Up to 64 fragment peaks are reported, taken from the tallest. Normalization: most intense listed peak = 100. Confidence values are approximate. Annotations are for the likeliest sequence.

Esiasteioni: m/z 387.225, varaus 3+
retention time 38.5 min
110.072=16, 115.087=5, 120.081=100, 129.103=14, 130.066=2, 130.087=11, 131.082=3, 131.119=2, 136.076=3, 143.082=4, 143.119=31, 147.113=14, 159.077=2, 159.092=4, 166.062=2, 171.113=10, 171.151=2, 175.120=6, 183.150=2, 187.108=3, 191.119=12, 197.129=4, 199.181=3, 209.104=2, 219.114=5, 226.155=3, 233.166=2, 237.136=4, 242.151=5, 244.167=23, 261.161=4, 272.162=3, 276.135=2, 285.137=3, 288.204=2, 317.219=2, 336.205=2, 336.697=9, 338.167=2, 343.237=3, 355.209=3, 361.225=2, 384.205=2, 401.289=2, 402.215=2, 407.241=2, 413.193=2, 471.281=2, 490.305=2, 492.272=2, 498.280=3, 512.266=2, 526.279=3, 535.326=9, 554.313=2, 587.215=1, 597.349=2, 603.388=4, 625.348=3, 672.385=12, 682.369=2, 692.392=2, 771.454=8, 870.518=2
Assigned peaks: 147.113: y1 +K, 317.219: y3 +GL, 535.326: y5 +FA, 672.385: y6 +H, 336.697: y6^2+, 771.454: y7 +V, 870.518: y8 +V, 471.281: y9^2+ +A, 219.114: b2 +FA, 625.348: b6, 129.103: y1-H2O, 130.087: y1-NH3, 498.280: b10-H2O^2+, 191.119: a2, 597.349: a6, 115.087: int. AA-CO, 143.082: int. AA, 143.119: int. AV-CO, 171.113: int. AV, 237.136: int. VH, 242.151: int. AAV, 276.135: int. FAG, 285.137: int. HF, 336.205: int. VVH, 384.205: int. VHF, 407.241: int. AVVH, 413.193: int. HFAG, 110.072: H immonium, 120.081: F immonium
Possible sequences:
1. FAAVVHFAGLK (prob. 99%)
Formula: C57H86N14O12; Calculated mass: 1158.6550 Da; Measured neutral mass: 1158.653 Da; Order not shown by the fragments: F1-A2, F7-A8, G9-L10

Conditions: For digestion, trypsin was used. The technique used to fragment the peptides was HCD.